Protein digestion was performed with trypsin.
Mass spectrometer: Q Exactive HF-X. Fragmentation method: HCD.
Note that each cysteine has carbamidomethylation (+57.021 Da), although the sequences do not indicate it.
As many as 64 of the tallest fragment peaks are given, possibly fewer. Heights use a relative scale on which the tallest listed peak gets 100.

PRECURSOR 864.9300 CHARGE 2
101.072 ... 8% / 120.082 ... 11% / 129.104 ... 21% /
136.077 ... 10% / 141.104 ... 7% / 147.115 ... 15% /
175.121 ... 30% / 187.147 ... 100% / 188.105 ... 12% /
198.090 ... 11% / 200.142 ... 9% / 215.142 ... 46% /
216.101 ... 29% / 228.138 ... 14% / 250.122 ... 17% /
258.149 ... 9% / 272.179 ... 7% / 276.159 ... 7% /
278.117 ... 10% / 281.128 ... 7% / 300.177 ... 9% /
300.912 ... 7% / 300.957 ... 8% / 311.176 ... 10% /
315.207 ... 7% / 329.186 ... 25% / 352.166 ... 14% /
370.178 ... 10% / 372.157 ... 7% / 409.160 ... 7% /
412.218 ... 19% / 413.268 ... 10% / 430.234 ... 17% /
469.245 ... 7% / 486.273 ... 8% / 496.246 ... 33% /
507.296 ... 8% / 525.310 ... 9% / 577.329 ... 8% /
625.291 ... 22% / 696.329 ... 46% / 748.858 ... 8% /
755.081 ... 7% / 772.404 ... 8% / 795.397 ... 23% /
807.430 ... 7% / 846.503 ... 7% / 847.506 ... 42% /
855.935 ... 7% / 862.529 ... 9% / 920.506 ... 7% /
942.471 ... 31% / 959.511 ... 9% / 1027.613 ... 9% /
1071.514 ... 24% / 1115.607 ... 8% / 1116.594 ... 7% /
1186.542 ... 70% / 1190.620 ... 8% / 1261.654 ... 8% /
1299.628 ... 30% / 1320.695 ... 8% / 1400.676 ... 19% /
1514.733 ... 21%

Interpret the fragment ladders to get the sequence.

The precursor m/z of 864.9300 at charge 2+ translates to a neutral mass of 1727.845 Da.

y series | from C-terminus | start H2O + H+ (19.018):
y1 147.115: +128.097 = K
y2 276.159: +129.044 = E
y4 496.246: +220.087 = a gap consistent with G + Y
y5 625.291: +129.045 = E
y6 696.329: +71.038 = A
y7 795.397: +99.068 = V
y8 942.471: +147.074 = F
y9 1071.514: +129.043 = E
y10 1186.542: +115.028 = D
y11 1299.628: +113.086 = L/I
y12 1400.676: +101.048 = T
y13 1514.733: +114.057 = N
MH+ minus the last y ion: 214.12 = a gap consistent with L/I + T

Start at 1.007 (a proton) and follow the b series from the N-terminus:
b2 215.142: +214.135 = a gap consistent with L/I + T
b3 329.186: +114.044 = N
b4 430.234: +101.048 = T

That gives [214.135]NTLDEFVAE[220.087]EK; these steps do not settle the rest. Each L may be isoleucine.

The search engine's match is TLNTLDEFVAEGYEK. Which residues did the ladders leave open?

214.135: TL, 214.132 by calculation
220.087: GY, 220.085 by calculation
The whole peptide comes to 1727.825 Da, against 1727.845 measured.

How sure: confident
Ions assigned: 120.082 [imm. F], 129.104 [y1-18], 136.077 [imm. Y], 147.115 [y1], 187.147 [a2], 188.105 [int. NT-28], 198.090 [int. NT-18], 200.142 [int. LN-28], 215.142 [b2], 216.101 [int. NT], 228.138 [int. LN], 258.149 [y2-18], 276.159 [y2], 311.176 [b3-18], 329.186 [b3], 430.234 [b4], 496.246 [y4], 525.310 [b5-18], 625.291 [y5], 696.329 [y6], 748.858 [y13-18(2+)], 795.397 [y7], 942.471 [y8], 1071.514 [y9], 1186.542 [y10], 1299.628 [y11], 1400.676 [y12], 1514.733 [y13]